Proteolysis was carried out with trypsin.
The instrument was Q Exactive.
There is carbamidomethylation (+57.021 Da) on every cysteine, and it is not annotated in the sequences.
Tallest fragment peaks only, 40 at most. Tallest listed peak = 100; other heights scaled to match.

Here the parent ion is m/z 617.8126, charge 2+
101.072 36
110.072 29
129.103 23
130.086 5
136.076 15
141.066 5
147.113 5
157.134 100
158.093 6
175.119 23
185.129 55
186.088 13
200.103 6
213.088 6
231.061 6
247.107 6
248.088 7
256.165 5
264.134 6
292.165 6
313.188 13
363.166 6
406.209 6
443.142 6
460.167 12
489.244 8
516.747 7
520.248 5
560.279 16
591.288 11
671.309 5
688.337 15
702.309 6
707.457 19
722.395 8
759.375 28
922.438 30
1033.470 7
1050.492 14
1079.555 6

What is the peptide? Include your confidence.
AIQYAQANAER (firm)

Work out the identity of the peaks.
101.072,Imm-Q
136.076,Imm-Y
157.134,a2
158.093,y1-NH3
175.119,y1
185.129,b2
186.088,int AN
200.103,int AQ
313.188,b3
363.166,int QYA
489.244,y4
516.747,y9-H2O^2+
560.279,y5
671.309,y6-NH3
688.337,y6
759.375,y7
922.438,y8
1033.470,y9-NH3
1050.492,y9

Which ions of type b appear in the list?
b2 and b3.

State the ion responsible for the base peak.
The ion a2 accounts for m/z 157.134: the first 2 residues (AI), charge 1+, minus CO.

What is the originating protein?
THUMP domain-containing protein (BB3691, A0A0H3M148), residues 381 to 391.

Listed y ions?
y1, y4, y5, y6, y7, y8 and y9.